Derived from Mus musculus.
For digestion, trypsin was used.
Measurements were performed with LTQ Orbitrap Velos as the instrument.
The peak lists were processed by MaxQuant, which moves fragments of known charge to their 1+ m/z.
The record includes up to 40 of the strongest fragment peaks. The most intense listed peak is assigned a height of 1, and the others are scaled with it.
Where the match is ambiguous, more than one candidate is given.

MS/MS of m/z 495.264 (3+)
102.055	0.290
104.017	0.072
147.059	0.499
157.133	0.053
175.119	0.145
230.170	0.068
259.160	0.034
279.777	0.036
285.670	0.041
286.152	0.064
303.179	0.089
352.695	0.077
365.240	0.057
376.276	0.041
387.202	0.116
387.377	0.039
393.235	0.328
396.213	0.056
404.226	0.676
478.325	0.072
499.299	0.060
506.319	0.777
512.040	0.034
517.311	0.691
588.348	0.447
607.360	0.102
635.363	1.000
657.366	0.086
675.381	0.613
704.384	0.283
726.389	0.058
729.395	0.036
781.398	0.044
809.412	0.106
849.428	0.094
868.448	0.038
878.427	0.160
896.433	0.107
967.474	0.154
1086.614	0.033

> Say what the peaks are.
175.119 is y1 +R, 303.179 is y2 +Q, 404.226 is y3 +T, 517.311 is y4 +L, 259.160 is y4^2+, 588.348 is y5 +A, 675.381 is y6 +S, 849.428 is y7 +C(+71.04), 393.235 is b1 +(+229.16)-Y, 506.319 is b2 +L, 635.363 is b3 +E, 809.412 is b4 +C(+71.04), 967.474 is b6 +SA, 286.152 is y2-NH3, 387.202 is y3-NH3, 499.299 is y4-H2O, 285.670 is y5-H2O^2+, 657.366 is y6-H2O, 878.427 is b5-H2O, 365.240 is a1, 478.325 is a2, 102.055 is imm(E), 230.170 is tag ion

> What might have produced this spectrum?
- (+229.16)-YLEC(+71.04)SALTQR (99%)

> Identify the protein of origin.
Ras-related C3 botulinum toxin substrate 1 (Rac1, P63001), residues 154 to 163; it is shared, with other genes numbering 2.

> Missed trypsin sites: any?
None.

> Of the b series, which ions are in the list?
b1, b2, b3, b4 and b6.

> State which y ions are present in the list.
y1, y2, y3, y4, y5, y6 and y7.